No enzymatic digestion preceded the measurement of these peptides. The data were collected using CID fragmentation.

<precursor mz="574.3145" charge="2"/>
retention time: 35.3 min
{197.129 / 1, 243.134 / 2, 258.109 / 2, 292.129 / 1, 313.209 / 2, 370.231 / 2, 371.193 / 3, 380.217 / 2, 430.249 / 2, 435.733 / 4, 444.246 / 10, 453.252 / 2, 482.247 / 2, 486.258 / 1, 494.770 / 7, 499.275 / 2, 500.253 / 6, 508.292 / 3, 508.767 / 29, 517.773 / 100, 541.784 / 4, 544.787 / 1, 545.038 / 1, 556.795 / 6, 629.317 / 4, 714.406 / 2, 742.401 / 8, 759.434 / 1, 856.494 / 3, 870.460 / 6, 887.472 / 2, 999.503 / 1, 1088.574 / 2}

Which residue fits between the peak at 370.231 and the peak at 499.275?
The residue mass of glutamate (E) is 129.043, which matches the gap of 129.044.

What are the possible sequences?
RRGEFIQEI
Confidence in the match: 0.99
Other possibilities: none close

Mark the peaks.
y2-H2O (243.13), b2 (313.21), b3 (370.23), y3-H2O (371.19), b6++ (380.22), b7-NH3++ (435.73), b7++ (444.25), b4-NH3 (482.25), b4 (499.28), b8-NH3++ (500.25), b8++ (508.77), b5-NH3 (629.32), b6-NH3 (742.40), b6 (759.43), b7-NH3 (870.46), b8-NH3 (999.50)